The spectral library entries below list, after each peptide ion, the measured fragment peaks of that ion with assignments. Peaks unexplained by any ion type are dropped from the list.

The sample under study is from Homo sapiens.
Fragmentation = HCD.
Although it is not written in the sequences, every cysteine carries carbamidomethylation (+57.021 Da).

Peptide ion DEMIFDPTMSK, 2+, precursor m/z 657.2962
```text
120.083: 6% [imm F];
129.104: 8% [y1-H2O];
130.088: 2% [y1-NH3];
147.115: 4% [y1];
181.099: 2% [int. PT-H2O];
199.110: 4% [int. PT];
216.137: 1% [y2-H2O];
217.085: 32% [a2];
217.140: 17% [int. MI-CO];
234.148: 6% [y2];
245.080: 100% [b2];
245.134: 5% [int. MI];
263.106: 11% [int. FD];
312.140: 2% [int. PTM-H2O];
330.151: 1% [int. PTM];
348.127: 2% [a3];
358.114: 1% [b3-H2O];
365.192: 8% [y3];
376.122: 27% [b3];
376.194: 1% [int. IFD];
417.186: 3% [int. PTMS];
461.212: 2% [a4];
466.240: 4% [y4];
489.207: 2% [b4];
545.281: 6% [y5-H2O];
563.294: 61% [y5];
678.318: 13% [y6];
825.393: 51% [y7];
938.478: 21% [y8];
1069.518: 9% [y9]
```
Est. probability: 0.99